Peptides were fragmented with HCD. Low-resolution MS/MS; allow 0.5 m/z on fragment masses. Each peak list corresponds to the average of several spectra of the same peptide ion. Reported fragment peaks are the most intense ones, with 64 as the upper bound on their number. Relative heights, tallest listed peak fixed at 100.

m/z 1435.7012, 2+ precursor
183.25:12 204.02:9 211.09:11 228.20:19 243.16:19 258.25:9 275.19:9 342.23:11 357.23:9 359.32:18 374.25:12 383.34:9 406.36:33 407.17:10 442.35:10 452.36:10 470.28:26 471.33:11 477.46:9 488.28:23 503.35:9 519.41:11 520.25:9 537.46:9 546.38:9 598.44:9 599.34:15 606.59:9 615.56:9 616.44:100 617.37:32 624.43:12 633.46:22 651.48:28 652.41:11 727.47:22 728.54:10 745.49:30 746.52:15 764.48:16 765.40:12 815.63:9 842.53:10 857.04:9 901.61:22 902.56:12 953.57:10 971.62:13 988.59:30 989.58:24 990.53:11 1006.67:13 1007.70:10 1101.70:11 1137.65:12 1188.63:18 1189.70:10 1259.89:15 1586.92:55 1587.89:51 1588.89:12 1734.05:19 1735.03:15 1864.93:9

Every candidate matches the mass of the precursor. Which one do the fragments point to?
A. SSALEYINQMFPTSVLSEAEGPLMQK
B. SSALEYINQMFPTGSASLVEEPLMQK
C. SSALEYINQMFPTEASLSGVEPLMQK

Result: C, SSALEYINQMFPTEASLSGVEPLMQK. Matches (b and y ions) = 14 for A, 14 for B and 19 for C.

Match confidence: very high, 99%
Marked peaks: 616.44 y5 | 1586.92 y15 | 1587.89 y15 M+1 | 406.36 y3 | 617.37 y5 M+1 | 988.59 y9 or b9-H2O | 745.49 y6 | 651.48 b6 | 470.28 b5-H2O | 488.28 b5 | 727.47 y6-H2O | 901.61 y8 | 633.46 b6-H2O | 1734.05 y16 | 228.20 b3-H2O | 1188.63 y11 | 359.32 b4 | 764.48 b7 | 1259.89 y12 | 599.34 y5-NH3 | 1735.03 y16 M+1 | 1006.67 b9 | 971.62 y9-NH3 | 902.56 y8 M+1 | 1137.65 b10 | 471.33 b5-H2O M+1 | 519.41 y4 | 1101.70 y10 | 652.41 b6 M+1 | 342.23 b4-NH3 | 1189.70 y11 M+1 | 407.17 y3 M+1 | 728.54 y6-H2O M+1 | 1007.70 b9 M+1 | 598.44 y5-H2O | 1864.93 y17 | 275.19 y2 | 258.25 y2-NH3